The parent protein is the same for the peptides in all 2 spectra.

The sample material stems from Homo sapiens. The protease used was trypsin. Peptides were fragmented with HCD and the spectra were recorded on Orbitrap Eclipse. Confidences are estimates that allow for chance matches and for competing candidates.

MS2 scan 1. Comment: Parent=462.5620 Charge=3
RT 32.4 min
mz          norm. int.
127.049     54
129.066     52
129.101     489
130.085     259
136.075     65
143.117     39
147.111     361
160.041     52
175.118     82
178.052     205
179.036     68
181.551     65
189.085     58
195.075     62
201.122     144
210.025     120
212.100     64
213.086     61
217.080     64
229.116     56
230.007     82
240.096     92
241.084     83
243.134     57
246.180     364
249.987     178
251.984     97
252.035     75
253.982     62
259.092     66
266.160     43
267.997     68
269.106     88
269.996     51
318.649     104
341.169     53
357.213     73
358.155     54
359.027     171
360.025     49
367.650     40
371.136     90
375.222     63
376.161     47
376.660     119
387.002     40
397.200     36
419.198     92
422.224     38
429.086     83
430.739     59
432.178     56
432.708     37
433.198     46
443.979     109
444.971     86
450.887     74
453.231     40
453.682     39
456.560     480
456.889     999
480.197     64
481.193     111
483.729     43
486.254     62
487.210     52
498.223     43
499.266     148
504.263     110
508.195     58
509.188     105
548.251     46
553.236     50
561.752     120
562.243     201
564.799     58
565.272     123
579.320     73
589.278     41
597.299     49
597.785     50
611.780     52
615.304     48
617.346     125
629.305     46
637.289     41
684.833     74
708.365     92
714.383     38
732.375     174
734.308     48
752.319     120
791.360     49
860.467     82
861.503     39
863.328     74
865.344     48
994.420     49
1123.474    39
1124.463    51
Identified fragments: 147.111 -> y1, 246.180 -> y2, 375.222 -> y3, 504.263 -> y4, 617.346 -> y5, 732.375 -> y6, 860.467 -> y7, 430.739 -> y7++, 499.266 -> y8++, 629.305 -> y10++, 129.101 -> y1-H2O, 130.085 -> y1-NH3, 357.213 -> y3-H2O, 486.254 -> y4-H2O, 422.224 -> y7-NH3++, 240.096 -> b2-H2O, 241.084 -> b2-NH3, 371.136 -> b3-H2O, 508.195 -> b4-H2O, 318.649 -> b5-H2O++, 376.161 -> b6-H2O++, 432.708 -> b7-H2O++, 433.198 -> b7-NH3++, 994.420 -> b8-NH3, 1123.474 -> b9-NH3, 562.243 -> b9-NH3++, 456.560 -> precursor-H2O+++, 456.889 -> precursor-NH3+++, 201.122 -> internal DL-CO, 229.116 -> internal DL, 243.134 -> internal LE, 259.092 -> internal EE, 266.160 -> internal HK, 269.106 -> internal MH, 397.200 -> internal MHK
Assignment: QEMHKDLEEVK
Match probability: 99%

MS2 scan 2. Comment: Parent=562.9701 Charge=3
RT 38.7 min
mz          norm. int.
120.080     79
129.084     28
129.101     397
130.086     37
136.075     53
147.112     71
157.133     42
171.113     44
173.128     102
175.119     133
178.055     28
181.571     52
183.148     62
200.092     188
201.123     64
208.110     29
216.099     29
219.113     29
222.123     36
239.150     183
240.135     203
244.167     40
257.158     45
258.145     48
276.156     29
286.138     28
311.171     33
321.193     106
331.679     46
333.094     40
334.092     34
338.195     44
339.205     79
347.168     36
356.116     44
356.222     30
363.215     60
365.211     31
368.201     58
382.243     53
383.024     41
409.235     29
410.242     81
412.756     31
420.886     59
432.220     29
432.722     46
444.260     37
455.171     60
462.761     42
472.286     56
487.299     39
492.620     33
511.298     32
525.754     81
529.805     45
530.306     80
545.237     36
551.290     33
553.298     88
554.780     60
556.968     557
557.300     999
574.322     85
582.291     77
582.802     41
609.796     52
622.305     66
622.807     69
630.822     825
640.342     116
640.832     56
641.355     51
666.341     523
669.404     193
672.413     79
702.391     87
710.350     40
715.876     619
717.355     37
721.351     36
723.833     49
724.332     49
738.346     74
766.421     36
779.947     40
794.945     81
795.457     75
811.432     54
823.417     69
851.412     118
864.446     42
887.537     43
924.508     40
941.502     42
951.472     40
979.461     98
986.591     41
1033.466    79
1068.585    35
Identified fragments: 175.119 -> y1, 432.220 -> y4, 368.201 -> y6++, 864.446 -> y7, 432.722 -> y7++, 525.754 -> y9++, 582.291 -> y10++, 630.822 -> y11++, 666.341 -> y12++, 715.876 -> y13++, 257.158 -> b2, 129.084 -> b2++, 1033.466 -> y9-NH3, 622.305 -> y11-NH3++, 239.150 -> b2-H2O, 240.135 -> b2-NH3, 120.080 -> b2-H2O++, 339.205 -> b3-NH3, 410.242 -> b4-NH3, 556.968 -> precursor-H2O+++, 557.300 -> precursor-NH3+++, 171.113 -> internal VA, 622.807 -> y11-NH3++ isotope
Assignment: QKVAPLGEEFREGAR
Match probability: 99%

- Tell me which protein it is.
  Apolipoprotein A-I (APOA1, P15497, Bos taurus).

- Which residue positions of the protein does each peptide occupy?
  QEMHKDLEEVK (107-117), QKVAPLGEEFREGAR (140-154).

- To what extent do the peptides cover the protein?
  Coverage: 26 of 265 residues, 10%.